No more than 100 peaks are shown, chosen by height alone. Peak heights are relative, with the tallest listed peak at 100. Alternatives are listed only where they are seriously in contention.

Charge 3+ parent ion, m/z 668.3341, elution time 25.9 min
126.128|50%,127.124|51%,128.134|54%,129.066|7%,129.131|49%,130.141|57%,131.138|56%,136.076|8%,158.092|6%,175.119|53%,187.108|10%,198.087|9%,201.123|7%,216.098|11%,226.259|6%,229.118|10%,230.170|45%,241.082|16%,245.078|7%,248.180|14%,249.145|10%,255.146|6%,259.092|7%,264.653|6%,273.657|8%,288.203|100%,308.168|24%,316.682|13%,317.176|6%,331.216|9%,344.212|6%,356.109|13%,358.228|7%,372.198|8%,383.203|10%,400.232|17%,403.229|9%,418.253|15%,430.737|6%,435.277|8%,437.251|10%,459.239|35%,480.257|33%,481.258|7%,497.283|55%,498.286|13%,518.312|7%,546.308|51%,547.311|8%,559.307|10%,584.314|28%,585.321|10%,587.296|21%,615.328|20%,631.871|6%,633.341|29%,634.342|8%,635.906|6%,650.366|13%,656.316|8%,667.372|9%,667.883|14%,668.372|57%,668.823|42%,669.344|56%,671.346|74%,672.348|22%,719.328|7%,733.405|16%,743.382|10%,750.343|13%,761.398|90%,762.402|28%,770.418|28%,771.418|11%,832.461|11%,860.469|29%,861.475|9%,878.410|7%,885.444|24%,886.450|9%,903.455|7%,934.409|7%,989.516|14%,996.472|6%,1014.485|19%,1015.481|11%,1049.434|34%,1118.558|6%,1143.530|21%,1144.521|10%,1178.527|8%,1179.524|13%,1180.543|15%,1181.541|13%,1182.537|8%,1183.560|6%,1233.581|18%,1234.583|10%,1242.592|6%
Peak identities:
- 175.119: y1 +R
- 400.232: y3 +PQ
- 497.283: y4 +P
- 249.145: y4^2+
- 584.314: y5 +S
- 671.346: y6 +S
- 770.418: y7 +V
- 885.444: y8 +D
- 1014.485: y9 +E
- 1143.530: y10 +E
- 1242.592: y11 +V
- 331.216: b1 +(tmt)-T
- 418.253: b2 +S
- 546.308: b3 +Q
- 633.341: b4 +S
- 761.398: b5 +Q
- 860.469: b6 +V
- 989.516: b7 +E
- 1118.558: b8 +E
- 1233.581: b9 +D
- 158.092: y1-NH3
- 383.203: y3-NH3
- 480.257: y4-NH3
- 996.472: y9-H2O
- 615.328: b4-H2O
- 743.382: b5-H2O
- 518.312: a3
- 733.405: a5
- 187.108: int. VS
- 198.087: int. SQ-H2O
- 201.123: int. VE-CO
- 216.098: int. SQ
- 229.118: int. VE
- 241.082: int. EE-H2O
- 245.078: int. ED
- 259.092: int. EE
- 230.170: whole tag
- 126.128: reporter ion
- 127.124: reporter ion
- 128.134: reporter ion
- 129.131: reporter ion
- 130.141: reporter ion
- 131.138: reporter ion
- 481.258: y4-NH3 isotope
- 498.286: y4 isotope
- 547.311: b3 isotope
- 585.321: y5 isotope
- 634.342: b4 isotope
- 672.348: y6 isotope
- 762.402: b5 isotope
- 771.418: y7 isotope
- 861.475: b6 isotope
- 886.450: y8 isotope
- 1015.481: y9 isotope
- 1234.583: b9 isotope
Best candidate: (tmt)-TSQSQVEEDVSSPPQR
Certainty: 99%
Mods: a TMT 6/10/11-plex tag on the N-terminus
Molecular formula: C79[13C]4H136N23[15N]O33
Theoretical neutral mass: 2001.9806 Da
Precursor mass error: -0.1 ppm
Cleavages seen: 14 of 15
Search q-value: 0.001
Source protein: Y+L amino acid transporter 2 (SLC7A6, Q92536)
Residues the ladder does not order: P14-Q15

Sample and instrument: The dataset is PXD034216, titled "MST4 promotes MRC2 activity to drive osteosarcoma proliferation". The analysed material came from Homo sapiens. Conditions of this sample: strain: SaOS-2; material: osteosarcoma cells; tmt mix: MST4 overexpression and empty vector control, three replicates each. Peptides were produced with trypsin as the protease. Instrument: Orbitrap Fusion, HCD.